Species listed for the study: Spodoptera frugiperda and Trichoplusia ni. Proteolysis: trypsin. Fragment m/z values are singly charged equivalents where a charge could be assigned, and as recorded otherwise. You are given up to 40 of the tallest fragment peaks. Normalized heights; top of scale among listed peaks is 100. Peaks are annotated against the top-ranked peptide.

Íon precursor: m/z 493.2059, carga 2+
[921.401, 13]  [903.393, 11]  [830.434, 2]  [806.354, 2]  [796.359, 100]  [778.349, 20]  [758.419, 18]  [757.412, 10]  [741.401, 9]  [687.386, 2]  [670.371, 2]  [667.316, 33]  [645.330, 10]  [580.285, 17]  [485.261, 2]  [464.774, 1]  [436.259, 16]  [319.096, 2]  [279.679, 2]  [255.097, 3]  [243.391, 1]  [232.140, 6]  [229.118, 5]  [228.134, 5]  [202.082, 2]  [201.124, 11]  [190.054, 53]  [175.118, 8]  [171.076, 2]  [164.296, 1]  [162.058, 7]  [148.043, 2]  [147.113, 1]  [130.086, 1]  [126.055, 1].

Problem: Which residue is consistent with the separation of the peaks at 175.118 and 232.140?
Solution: Taking the difference yields 57.022, in agreement with glycine (G), residue mass 57.021.

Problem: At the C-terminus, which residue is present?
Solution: Arginine [R].

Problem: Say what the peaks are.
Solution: y1 +R (175.118) | y2 +G (232.140) | y5 +SNF (580.285) | y6 +S (667.316) | y7 +E (796.359) | b1 +[Acetyl]-M[Oxidation] (190.054) | b2 +E (319.096) | y7-H2O (778.349) | b2-CH4SO (255.097) | a1 (162.058) | int SN (202.082)

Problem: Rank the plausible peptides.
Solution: {"[Acetyl]-M[Oxidation]ESSNFGR": "99%"}

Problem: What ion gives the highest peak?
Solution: The peak at m/z 796.359 comes from y7, that is, the last 7 residues (ESSNFGR), charge 1+.

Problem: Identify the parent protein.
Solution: Regulation of enolase protein 1-like (LOC113505120, A0A7E5WRP3, Trichoplusia ni), residues 1 to 8.

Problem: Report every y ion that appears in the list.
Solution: y1, y2, y5, y6 and y7.

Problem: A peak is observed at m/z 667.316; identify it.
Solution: The signal at m/z 667.316 corresponds to y6, namely the last 6 residues (SSNFGR), charge 1+.